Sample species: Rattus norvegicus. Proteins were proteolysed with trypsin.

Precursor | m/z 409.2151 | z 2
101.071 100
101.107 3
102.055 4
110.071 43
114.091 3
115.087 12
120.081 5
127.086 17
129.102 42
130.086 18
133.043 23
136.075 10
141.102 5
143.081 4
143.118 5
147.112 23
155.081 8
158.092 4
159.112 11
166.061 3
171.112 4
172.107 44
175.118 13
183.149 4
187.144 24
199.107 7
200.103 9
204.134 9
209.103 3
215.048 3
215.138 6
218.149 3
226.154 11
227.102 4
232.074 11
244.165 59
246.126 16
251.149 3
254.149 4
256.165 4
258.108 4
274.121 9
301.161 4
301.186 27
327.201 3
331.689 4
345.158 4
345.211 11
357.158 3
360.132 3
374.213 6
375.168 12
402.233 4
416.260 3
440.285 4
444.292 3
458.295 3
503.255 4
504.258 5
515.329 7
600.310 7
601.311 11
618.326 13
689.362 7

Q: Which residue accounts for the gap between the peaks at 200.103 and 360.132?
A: Here the gap is 160.029, a match for cysteine (C) with carbamidomethylation with its residue mass of 160.031.

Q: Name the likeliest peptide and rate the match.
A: [Carbamidomethyl]-AAC[Carbamidomethyl]LTPK
Confidence: highly likely, 90%
Alternatives: none in contention

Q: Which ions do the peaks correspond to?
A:
* 101.071 = a1
* 101.107 = imm(K)
* 129.102 = y1-H2O
* 130.086 = y1-NH3
* 133.043 = imm(C(cam))
* 147.112 = y1
* 171.112 = int TP-CO
* 172.107 = a2
* 187.144 = int LT-CO
* 199.107 = int TP
* 200.103 = b2
* 215.138 = int LT
* 226.154 = y2-H2O
* 232.074 = int AC[Carbamidomethyl]
* 244.165 = y2
* 246.126 = int C[Carbamidomethyl]L-CO
* 274.121 = int C[Carbamidomethyl]L
* 327.201 = y3-H2O
* 345.158 = int AC[Carbamidomethyl]L
* 345.211 = y3
* 357.158 = int C[Carbamidomethyl]LT-H2O
* 360.132 = b3
* 375.168 = int C[Carbamidomethyl]LT
* 440.285 = y4-H2O
* 458.295 = y4
* 600.310 = y5-H2O
* 618.326 = y5
* 689.362 = y6

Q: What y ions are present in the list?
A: y1, y2, y3, y4, y5 and y6.

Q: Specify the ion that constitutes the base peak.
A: The signal at m/z 101.071 corresponds to a1, namely the first residue (A), charge 1+, minus CO.

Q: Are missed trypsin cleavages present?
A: Missed cleavages: none.